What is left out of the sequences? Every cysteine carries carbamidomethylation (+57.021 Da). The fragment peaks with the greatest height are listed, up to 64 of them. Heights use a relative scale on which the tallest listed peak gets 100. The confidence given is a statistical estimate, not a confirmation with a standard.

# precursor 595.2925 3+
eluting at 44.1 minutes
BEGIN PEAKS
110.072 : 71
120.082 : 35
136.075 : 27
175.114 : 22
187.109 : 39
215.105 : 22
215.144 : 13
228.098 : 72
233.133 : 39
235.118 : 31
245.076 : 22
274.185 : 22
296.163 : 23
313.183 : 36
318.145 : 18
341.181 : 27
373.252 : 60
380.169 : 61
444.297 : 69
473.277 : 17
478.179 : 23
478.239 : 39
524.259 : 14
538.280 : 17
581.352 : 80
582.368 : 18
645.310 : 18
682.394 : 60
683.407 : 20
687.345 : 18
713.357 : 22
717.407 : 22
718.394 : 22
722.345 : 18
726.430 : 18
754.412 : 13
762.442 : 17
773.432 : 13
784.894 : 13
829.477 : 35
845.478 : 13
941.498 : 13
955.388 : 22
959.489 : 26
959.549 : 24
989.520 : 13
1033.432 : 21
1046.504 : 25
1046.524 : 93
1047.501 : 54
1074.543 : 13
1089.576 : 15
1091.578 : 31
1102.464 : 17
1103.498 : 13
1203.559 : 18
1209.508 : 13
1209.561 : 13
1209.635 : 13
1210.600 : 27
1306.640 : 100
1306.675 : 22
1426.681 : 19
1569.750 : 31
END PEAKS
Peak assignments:
- y2, 274.185
- y3, 373.252
- y4, 444.297
- y5, 581.352
- y6, 682.394
- y7, 829.477
- y9, 1046.524
- y10, 1209.561
- y11, 1306.640
- y12^2, 722.345
- b2, 228.098
- b3, 341.181
- b4, 478.239
- b9, 1102.464
- y11-NH3^2, 645.310
- y12-NH3, 1426.681
- y12-H2O^2, 713.357
- a3, 313.183
- HP internal, 235.118
- PYG internal, 318.145
- immonium H, 110.072
- immonium F, 120.082
- immonium Y, 136.075
Peptide: (ac)-ANIHPYGCFTHAVVR
Reliability: firm, 99%
PTMs: acetylation on the N-terminus; Theoretical neutral mass: 1782.8624 Da; Precursor mass error: -3.8 ppm; Bond coverage: 11 of 14; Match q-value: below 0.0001

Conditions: Taxon: Cyprinus carpio. enzyme=trypsin. For these measurements the instrument was TripleTOF 5600.